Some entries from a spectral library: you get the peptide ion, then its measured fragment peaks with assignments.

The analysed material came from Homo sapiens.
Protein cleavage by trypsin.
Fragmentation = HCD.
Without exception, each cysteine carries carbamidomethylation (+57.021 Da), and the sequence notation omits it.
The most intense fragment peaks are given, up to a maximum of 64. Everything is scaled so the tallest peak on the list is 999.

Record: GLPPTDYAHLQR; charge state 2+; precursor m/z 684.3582
- 101.07=16 [Q immonium]
- 110.07=76 [H immonium]
- 120.08=22
- 126.06=15
- 129.10=72
- 130.09=19
- 133.04=13
- 136.08=56 [Y immonium]
- 143.12=49 [a2+]
- 147.11=37
- 167.06=17
- 169.13=15
- 171.11=36 [b2+]
- 175.12=70 [y1+]
- 197.13=19
- 199.11=24 [internal PT]
- 204.13=31
- 215.14=15
- 221.10=16
- 222.62=20
- 225.04=19
- 226.12=11
- 230.11=25
- 239.10=34
- 244.17=15
- 248.11=23
- 249.10=56
- 251.15=14 [internal HL]
- 266.13=20
- 268.17=12 [b3+]
- 299.06=16
- 303.18=14 [y2+]
- 314.14=12 [internal PTD]
- 355.07=53
- 359.03=98
- 362.18=28
- 379.21=21 [internal HLQ]
- 390.14=12
- 411.19=47 [internal PPTD]
- 416.26=18 [y3+]
- 419.00=12
- 429.09=68
- 493.25=17 [y8-H2O++]
- 496.24=13
- 502.25=21 [y8++]
- 550.78=207 [y9++]
- 553.32=27 [y4+]
- 590.30=38 [y10-H2O++]
- 599.31=999 [y10++]
- 603.37=27
- 624.36=33 [y5+]
- 640.38=35
- 676.33=39
- 681.32=25
- 787.42=67 [y6+]
- 832.43=15
- 844.38=25
- 902.45=31 [y7+]
- 991.45=41
- 1003.50=54 [y8+]
- 1023.49=14
- 1100.55=179 [y9+]
- 1104.54=34
- 1197.60=36 [y10+]
Posterior probability: 0.99

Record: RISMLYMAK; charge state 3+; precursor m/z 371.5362
- 84.04=99
- 84.08=234 [K-NH3 immonium]
- 86.10=999 [L/I immonium]
- 87.06=46
- 88.04=55
- 101.07=35
- 102.06=68
- 104.05=329 [M immonium]
- 110.07=44
- 112.09=39 [R-NH3 immonium]
- 119.08=70
- 120.08=268
- 129.07=21
- 129.10=298 [y1-H2O+]
- 130.07=148
- 130.09=173 [y1-NH3+]
- 136.08=382 [Y immonium]
- 143.12=28
- 147.11=320 [y1+]
- 157.10=68
- 159.09=31
- 170.06=254
- 175.09=26
- 175.12=58
- 178.62=28
- 183.11=25
- 187.14=23
- 197.13=56
- 200.14=66 [y2-H2O+]
- 201.12=45 [y2-NH3+]
- 207.11=25
- 213.12=31
- 215.14=38
- 218.15=339 [y2+]
- 219.11=73
- 225.12=21
- 240.13=251
- 243.13=25
- 249.16=46 [internal LY-CO]
- 256.63=22 [y4++]
- 258.14=104
- 260.20=97
- 267.12=106 [internal YM-CO]
- 270.19=81 [b2+]
- 274.19=31
- 277.15=54 [internal LY]
- 295.11=83 [internal YM]
- 299.22=55
- 329.23=47 [a3+]
- 339.21=72 [b3-H2O+]
- 349.19=210 [y3+]
- 354.18=28
- 357.22=305 [b3+]
- 366.15=21 [internal YMA]
- 400.27=48
- 408.19=22 [internal MLY]
- 460.27=282 [a4+]
- 488.26=427 [b4+]
- 512.25=279 [y4+]
- 573.35=105 [a5+]
- 593.29=23
- 594.30=37
- 601.35=115 [b5+]
- 625.34=60 [y5+]
Posterior probability: 0.99

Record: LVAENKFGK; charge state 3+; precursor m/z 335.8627
- 110.07=129
- 120.08=171 [F immonium]
- 129.10=851 [y1-H2O+]
- 130.09=201 [y1-NH3+]
- 136.08=63
- 143.12=381
- 147.11=340 [y1+]
- 155.08=167
- 171.11=185
- 173.09=650
- 175.12=239
- 185.16=999 [a2+]
- 186.12=95 [y2-H2O+]
- 199.11=119
- 199.18=876
- 201.09=310
- 204.13=362 [y2+]
- 209.09=100
- 213.16=102 [b2+]
- 218.15=359
- 222.63=163
- 226.12=244
- 227.10=230
- 227.18=120
- 243.14=254
- 284.20=62 [b3+]
- 297.17=122 [y5++]
- 298.14=200
- 312.18=92
- 315.13=72 [internal AEN]
- 316.15=78
- 329.19=292
- 347.19=113
- 351.20=588 [y3+]
- 352.69=251 [y6-H2O++]
- 352.91=97
- 353.90=63
- 354.18=72
- 361.70=69 [y6++]
- 390.21=186 [internal NKF]
- 397.21=269 [y7++]
- 443.23=71
- 444.22=305
- 444.25=665
- 456.30=79
- 459.25=191
- 479.30=228
- 501.25=72
- 502.23=64
- 519.26=104
- 557.31=98
- 558.32=119
- 572.29=60
- 576.29=75
- 576.32=63
- 590.30=150
- 593.30=77
- 593.35=521
- 647.33=63
- 704.39=155
- 722.34=90
- 722.40=310
- 793.37=111
- 793.45=313
Posterior probability: 0.99

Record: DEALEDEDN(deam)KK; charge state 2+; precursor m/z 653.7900
- 102.06=85 [E immonium]
- 110.07=107
- 129.10=206 [y1-H2O+]
- 130.09=46 [y1-NH3+]
- 134.04=32
- 137.10=14
- 137.12=51
- 147.11=90 [y1+]
- 155.13=26
- 157.13=117 [internal AL-CO]
- 181.06=99
- 185.13=91 [internal AL]
- 199.07=79
- 207.09=16
- 215.14=29 [internal LE-CO]
- 217.08=460 [a2+]
- 217.13=38
- 225.10=15
- 226.12=15
- 227.07=37 [b2-H2O+]
- 241.08=15
- 243.13=45 [internal LE]
- 244.13=31 [internal N(deam)K]
- 245.08=999 [b2+]
- 245.13=15
- 257.20=28 [y2-H2O+]
- 258.09=14
- 275.21=191 [y2+]
- 293.13=15
- 298.10=35 [b3-H2O+]
- 303.29=73
- 316.11=572 [b3+]
- 358.16=15 [internal LED]
- 359.16=15 [internal DN(deam)K]
- 378.18=49
- 390.23=99 [y3+]
- 429.20=57 [b4+]
- 430.69=29 [y7-H2O++]
- 475.13=31 [internal DEDN(deam)]
- 480.29=15
- 496.23=38 [y8++]
- 498.34=45
- 505.26=72 [y4+]
- 531.75=107 [y9++]
- 539.29=73
- 568.34=36
- 604.17=29
- 612.42=16
- 616.29=44 [y5-H2O+]
- 625.28=70
- 634.31=92 [y5+]
- 635.26=52
- 637.41=35
- 673.27=14 [b6+]
- 717.26=15
- 731.32=16 [y6-H2O+]
- 749.33=313 [y6+]
- 827.42=37
- 860.36=139 [y7-H2O+]
- 878.37=486 [y7+]
- 973.45=14 [y8-H2O+]
- 991.46=332 [y8+]
- 1044.48=16 [y9-H2O+]
- 1062.49=268 [y9+]
Posterior probability: 0.90